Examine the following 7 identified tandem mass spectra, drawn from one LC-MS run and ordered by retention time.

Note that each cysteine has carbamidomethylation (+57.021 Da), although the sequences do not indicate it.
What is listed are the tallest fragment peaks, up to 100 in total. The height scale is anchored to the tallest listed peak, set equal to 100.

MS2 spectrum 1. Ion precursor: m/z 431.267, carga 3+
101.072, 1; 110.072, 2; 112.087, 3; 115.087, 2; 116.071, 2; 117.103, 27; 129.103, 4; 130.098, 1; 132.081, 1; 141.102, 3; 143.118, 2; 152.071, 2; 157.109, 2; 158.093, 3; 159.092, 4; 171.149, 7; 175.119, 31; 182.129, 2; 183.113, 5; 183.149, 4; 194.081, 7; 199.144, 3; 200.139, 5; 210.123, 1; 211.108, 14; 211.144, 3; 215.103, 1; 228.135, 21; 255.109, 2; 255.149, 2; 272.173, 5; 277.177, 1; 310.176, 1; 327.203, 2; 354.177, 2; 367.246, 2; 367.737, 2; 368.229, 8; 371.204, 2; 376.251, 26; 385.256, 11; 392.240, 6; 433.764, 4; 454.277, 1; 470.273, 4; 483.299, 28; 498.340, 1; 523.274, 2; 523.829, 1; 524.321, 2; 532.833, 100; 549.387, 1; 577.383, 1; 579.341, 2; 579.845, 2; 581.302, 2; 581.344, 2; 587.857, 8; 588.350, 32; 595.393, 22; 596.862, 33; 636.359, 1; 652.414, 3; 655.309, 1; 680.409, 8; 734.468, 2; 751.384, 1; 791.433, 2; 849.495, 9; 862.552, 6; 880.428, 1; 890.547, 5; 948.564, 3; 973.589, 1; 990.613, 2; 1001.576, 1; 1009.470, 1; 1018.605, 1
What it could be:
- VQVVDRPIPIR: confident
Mods: none | Calculated mass: 1290.7772 Da | Cleavages seen: 9 of 10 | Neutral mass: 1290.779 Da
Peaks accounted for:
532.833,y9++
596.862,y10++
588.350,y10-NH3++
175.119,y1
483.299,y8++
376.251,y6++
595.393,y5
228.135,b2
211.108,b2-NH3
385.256,y3
849.495,y7-NH3
368.229,y3-NH3
587.857,y10-H2O++
171.149,int VV-CO
200.139,a2
183.149,int PI-CO
433.764,y7++
470.273,int VVDR
948.564,y8-NH3
112.087,imm R-NH3
211.144,int PI
158.093,y1-NH3
199.144,int VV
734.468,y6-NH3
371.204,int VDR
367.246,y3-H2O
327.203,b3
157.109,y1-H2O
524.321,y9-NH3++
367.737,y6-NH3++
101.072,imm Q
454.277,b8++
215.103,int VD
523.829,y9-H2O++
210.123,b2-H2O
310.176,b3-NH3
498.340,y4

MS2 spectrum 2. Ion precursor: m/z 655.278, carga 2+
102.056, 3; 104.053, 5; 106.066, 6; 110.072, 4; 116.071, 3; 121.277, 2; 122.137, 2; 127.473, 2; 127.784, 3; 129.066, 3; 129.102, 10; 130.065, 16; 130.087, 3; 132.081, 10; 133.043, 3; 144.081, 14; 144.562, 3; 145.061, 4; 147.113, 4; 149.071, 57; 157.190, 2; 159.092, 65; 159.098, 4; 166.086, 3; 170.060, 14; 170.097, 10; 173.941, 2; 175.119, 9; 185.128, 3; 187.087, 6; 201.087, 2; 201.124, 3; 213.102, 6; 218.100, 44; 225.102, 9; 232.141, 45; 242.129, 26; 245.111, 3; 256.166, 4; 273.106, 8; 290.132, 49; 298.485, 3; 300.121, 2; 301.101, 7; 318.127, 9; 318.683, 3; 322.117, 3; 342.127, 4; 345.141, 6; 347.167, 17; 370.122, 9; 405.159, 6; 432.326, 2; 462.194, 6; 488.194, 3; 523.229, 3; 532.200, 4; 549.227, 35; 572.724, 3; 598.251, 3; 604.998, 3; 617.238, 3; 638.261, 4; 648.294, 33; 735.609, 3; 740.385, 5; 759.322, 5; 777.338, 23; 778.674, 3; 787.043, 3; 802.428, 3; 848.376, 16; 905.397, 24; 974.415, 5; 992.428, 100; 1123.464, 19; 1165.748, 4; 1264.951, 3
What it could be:
- WMSGAEVSDDGR: confident
Mods: none | Calculated mass: 1308.5405 Da | Cleavages seen: 10 of 11 | Neutral mass: 1308.541 Da
Peaks accounted for:
992.428,y10
159.092,imm W
290.132,a2
232.141,y2
549.227,y5
648.294,y6
905.397,y9
777.338,y7
1123.464,y11
347.167,y3
175.119,y1
318.127,b2
462.194,y4
345.141,int SGAE
405.159,b3
759.322,y7-H2O
104.053,imm M
974.415,y10-H2O
145.061,int SG
532.200,y5-NH3
129.066,int GA
102.056,imm E
201.087,int AE

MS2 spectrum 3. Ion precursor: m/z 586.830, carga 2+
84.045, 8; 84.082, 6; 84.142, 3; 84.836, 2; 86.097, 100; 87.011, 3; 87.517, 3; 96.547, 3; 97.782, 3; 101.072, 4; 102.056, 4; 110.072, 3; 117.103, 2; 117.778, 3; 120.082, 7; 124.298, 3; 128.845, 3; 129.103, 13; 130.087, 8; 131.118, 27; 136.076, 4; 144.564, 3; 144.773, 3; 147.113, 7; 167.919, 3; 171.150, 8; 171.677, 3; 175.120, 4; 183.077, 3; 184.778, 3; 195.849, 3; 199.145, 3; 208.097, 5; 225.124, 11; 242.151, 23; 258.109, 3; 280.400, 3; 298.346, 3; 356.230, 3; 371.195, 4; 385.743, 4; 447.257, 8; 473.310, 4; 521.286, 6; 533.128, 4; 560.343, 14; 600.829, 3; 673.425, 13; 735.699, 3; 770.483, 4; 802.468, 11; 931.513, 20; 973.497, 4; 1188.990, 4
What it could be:
- LQEEILNSVK: confident
Mods: none | Calculated mass: 1171.6449 Da | Cleavages seen: 6 of 9 | Neutral mass: 1171.645 Da
Peaks accounted for:
86.097,imm L/I
242.151,b2
931.513,y8
560.343,y5
129.103,y1-H2O
673.425,y6
802.468,y7
225.124,b2-NH3
130.087,y1-NH3
447.257,y4
84.045,imm E-H2O
147.113,y1
84.082,imm K-NH3
521.286,y9-H2O++
102.056,imm E
371.195,b3
101.072,imm Q
258.109,int QE

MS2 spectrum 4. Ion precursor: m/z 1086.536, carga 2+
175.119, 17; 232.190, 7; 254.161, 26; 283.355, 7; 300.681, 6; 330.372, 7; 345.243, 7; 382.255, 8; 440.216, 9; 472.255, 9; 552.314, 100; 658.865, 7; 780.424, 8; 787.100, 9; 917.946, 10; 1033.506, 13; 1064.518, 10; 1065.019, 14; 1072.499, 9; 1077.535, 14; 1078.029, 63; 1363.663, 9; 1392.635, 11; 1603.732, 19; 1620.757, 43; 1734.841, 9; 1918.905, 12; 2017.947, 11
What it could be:
- RPGVYFSPEETELDLTYR: probable
Mods: none | Calculated mass: 2171.0535 Da | Cleavages seen: 6 of 17 | Neutral mass: 2171.057 Da
Peaks accounted for:
552.314,y4
1078.029,parent-NH3++
1620.757,b14
254.161,b2
1603.732,b14-NH3
175.119,y1
1077.535,parent-H2O++
1033.506,b9
1918.905,y16
1392.635,b12
917.946,b16++
780.424,y6

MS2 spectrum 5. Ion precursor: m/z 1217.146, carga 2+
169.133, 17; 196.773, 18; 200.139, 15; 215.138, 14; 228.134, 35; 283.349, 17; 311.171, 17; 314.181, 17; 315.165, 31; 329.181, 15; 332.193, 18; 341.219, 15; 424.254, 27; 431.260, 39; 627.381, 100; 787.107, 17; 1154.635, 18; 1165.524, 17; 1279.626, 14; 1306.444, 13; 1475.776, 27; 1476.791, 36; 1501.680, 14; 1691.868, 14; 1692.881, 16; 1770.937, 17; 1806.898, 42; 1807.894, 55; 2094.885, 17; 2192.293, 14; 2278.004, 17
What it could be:
- NITLSLMANPSHLEAVDPVVQGK: probable
Mods: none | Calculated mass: 2432.2733 Da | Cleavages seen: 8 of 22 | Neutral mass: 2432.277 Da
Peaks accounted for:
627.381,y6
1807.894,b17 iso1
1806.898,b17
431.260,y4
1476.791,y14 iso1
228.134,b2
315.165,y3-NH3
1475.776,y14
424.254,b4-H2O
1154.635,y11
332.193,y3
311.171,b3-H2O
314.181,y3-H2O
1692.881,b16 iso1
200.139,a2
329.181,b3
1279.626,b12
215.138,int IT
1691.868,b16

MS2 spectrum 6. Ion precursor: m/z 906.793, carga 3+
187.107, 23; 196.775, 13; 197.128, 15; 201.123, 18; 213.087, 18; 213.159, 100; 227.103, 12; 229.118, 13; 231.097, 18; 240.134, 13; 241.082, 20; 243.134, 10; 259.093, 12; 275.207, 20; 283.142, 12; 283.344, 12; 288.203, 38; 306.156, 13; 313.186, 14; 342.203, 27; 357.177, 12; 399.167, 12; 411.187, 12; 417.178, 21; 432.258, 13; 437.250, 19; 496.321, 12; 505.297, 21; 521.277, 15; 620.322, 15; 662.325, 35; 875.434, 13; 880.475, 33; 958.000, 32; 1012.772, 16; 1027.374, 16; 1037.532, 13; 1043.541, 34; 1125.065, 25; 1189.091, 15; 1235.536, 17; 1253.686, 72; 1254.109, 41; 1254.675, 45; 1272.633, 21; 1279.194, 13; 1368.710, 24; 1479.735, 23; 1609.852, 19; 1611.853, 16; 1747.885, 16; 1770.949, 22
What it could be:
- LVEEGFEPAHIQDPLYFLDTEKK: confident
Mods: none | Calculated mass: 2717.3588 Da | Cleavages seen: 11 of 22 | Neutral mass: 2717.357 Da
Peaks accounted for:
213.159,b2
1253.686,y10
662.325,int PAHIQD
1043.541,y8
880.475,y7
958.000,y16++
342.203,b3
1368.710,y11
1479.735,y12-NH3
505.297,y4
275.207,y2
1609.852,y13
1189.091,y20++
521.277,int PLYF
620.322,y5
306.156,int PAH
357.177,int IQD

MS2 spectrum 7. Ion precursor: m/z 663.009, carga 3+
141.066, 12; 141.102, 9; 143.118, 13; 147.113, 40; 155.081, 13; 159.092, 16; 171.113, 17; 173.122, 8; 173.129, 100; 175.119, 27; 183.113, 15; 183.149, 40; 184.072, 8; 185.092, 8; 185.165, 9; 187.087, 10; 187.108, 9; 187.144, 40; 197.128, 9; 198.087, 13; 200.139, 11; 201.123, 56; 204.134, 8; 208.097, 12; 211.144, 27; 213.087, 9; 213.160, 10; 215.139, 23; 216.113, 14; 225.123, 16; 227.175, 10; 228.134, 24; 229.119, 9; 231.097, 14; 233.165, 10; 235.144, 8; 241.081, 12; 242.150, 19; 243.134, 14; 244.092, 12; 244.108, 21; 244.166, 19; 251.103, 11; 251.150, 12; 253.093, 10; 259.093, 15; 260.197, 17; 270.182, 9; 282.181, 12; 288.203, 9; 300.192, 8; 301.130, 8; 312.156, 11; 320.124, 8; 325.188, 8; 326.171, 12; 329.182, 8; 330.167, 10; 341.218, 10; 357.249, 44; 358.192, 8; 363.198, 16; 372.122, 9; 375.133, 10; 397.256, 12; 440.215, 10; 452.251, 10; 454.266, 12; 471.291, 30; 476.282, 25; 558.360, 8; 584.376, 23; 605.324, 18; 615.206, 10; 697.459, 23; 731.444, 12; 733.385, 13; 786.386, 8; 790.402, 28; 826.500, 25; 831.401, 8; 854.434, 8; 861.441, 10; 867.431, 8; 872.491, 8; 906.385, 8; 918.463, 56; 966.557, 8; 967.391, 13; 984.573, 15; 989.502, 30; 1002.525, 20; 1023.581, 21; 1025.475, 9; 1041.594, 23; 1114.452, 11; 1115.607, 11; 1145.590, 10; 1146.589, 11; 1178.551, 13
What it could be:
- TVEEMGADLGGTEILNPLK: confident
Mods: none | Calculated mass: 1985.9980 Da | Cleavages seen: 11 of 18 | Neutral mass: 1986.005 Da
Peaks accounted for:
173.129,a2
201.123,b2
357.249,y3
147.113,y1
471.291,y4
826.500,y7
228.134,int LGG
584.376,y5
1041.594,y10
697.459,y6
1023.581,y10-H2O
260.197,y2
984.573,y9
183.113,b2-H2O
454.266,y4-NH3
244.092,int GAD
312.156,b3-H2O
375.133,int MGAD
341.218,int ILN
330.167,b3
329.182,int LGGT
325.188,int LNP
966.557,y9-H2O

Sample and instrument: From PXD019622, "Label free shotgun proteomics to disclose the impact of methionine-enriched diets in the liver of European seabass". Organism of origin: Dicentrarchus labrax. Liver protein extracted in urea/thiourea/CHAPS, 2-D cleanup, SP3 preparation, Trypsin/LysC digestion; nanoLC on 50 cm C18 EASY-Spray column coupled to Q Exactive, positive DDA top-10 HCD; TOP3 precursor-intensity label-free quantification. Experimental condition: material: liver; time: 85 days of feeding. Digestion protease: trypsin. The peptides were measured on Q Exactive.